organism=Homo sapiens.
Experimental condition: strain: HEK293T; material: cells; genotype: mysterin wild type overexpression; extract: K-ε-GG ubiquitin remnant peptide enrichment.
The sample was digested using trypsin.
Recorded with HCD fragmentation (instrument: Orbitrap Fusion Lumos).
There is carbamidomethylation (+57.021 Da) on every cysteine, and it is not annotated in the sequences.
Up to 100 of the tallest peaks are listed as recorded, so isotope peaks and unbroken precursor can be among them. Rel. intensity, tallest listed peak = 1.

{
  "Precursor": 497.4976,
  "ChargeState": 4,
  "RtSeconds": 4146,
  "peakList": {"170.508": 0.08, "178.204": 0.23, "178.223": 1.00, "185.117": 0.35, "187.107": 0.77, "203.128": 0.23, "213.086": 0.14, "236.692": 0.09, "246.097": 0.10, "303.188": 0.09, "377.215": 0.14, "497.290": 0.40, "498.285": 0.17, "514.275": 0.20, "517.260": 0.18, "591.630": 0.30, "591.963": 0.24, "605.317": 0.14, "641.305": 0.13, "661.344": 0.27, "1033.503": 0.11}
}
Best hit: DVPDWK[GG]VGESVFHTTR 90%
Calculated mass: 1985.9595 Da; Precursor error: +0.9 ppm; Bond coverage: 5 of 15; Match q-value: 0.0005; Observed mass: 1985.961 Da
Ions assigned: {"377.215": "y(3)", "514.275": "y(4)", "661.344": "y(5)", "1033.503": "y(9)", "517.260": "y(9)^2", "591.630": "y(14)^3", "187.107": "a(2)", "213.086": "int(PD)", "641.305": "int(PDWK[GG])", "591.963": "y(14)^3 isotope"}